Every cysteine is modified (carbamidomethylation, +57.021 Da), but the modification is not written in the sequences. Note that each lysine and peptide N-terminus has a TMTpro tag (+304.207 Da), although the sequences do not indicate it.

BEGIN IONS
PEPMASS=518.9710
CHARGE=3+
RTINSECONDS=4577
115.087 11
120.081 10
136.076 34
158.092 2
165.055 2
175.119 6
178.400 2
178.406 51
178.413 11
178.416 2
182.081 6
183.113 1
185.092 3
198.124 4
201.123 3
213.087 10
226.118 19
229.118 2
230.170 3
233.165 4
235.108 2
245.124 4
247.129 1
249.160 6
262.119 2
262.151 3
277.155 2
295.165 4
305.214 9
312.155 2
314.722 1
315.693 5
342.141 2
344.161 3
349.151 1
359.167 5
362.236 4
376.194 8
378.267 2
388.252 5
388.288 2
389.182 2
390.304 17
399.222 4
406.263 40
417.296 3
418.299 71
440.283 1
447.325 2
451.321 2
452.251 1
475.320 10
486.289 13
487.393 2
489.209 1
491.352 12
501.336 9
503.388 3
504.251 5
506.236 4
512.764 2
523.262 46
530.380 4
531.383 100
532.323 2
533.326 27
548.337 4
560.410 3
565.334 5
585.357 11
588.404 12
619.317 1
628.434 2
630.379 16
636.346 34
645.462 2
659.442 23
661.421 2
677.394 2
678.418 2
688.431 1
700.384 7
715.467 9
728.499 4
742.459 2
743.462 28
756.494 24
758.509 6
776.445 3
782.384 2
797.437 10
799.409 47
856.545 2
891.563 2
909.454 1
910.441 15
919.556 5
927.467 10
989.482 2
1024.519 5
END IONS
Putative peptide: ILPQYIFNSR
Chance of being right: 99%
Modified residues: only the fixed ones; Molecular formula: C67[13C]7H116N16[15N]2O18; Share of listed intensity explained: 54%; Backbone bonds with an ion: 9 of 9; Protein: Eukaryotic translation initiation factor 5B (EIF5B, O60841); Precursor neutral mass: 1553.891 Da; Order not shown by the fragments: none
Matched peaks:
* 120.08 = F immonium
* 136.08 = Y immonium
* 158.09 = y(1)-NH3
* 175.12 = y(1)
* 198.12 = PQ-CO internal
* 226.12 = PQ internal
* 245.12 = y(2)-NH3
* 249.16 = YI-CO internal
* 262.12 = FN internal
* 262.15 = y(2)
* 277.16 = YI internal
* 305.21 = intact tag
* 349.15 = FNS internal
* 359.17 = y(3)-NH3
* 376.19 = y(3)
* 389.18 = PQY internal
* 390.30 = a(1)
* 418.30 = b(1)
* 503.39 = a(2)
* 504.25 = y(8)-NH3 2+
* 506.24 = y(4)-NH3
* 512.76 = y(8) 2+
* 523.26 = y(4)
* 531.38 = b(2)
* 619.32 = y(5)-NH3
* 628.43 = b(3)
* 636.35 = y(5)
* 728.50 = a(4)
* 756.49 = b(4)
* 782.38 = y(6)-NH3
* 799.41 = y(6)
* 891.56 = a(5)
* 909.45 = y(7)-H2O
* 910.44 = y(7)-NH3
* 919.56 = b(5)
* 927.47 = y(7)
* 1024.52 = y(8)

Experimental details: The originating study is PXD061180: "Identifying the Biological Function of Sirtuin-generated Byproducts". The sample is from Homo sapiens. Conditions of this sample: strain: HCT116; material: cell lysate; extract: soluble fraction after 48-58 °C heat gradient; multiplexed treatments: water control, O-acetyl-ADP-ribose, ADP-ribose, nicotinamide, NAD, AMP (1 mM each). The protein sample was treated with trypsin for digestion. Peptides were fragmented with HCD and the spectra were recorded on Orbitrap Fusion Lumos.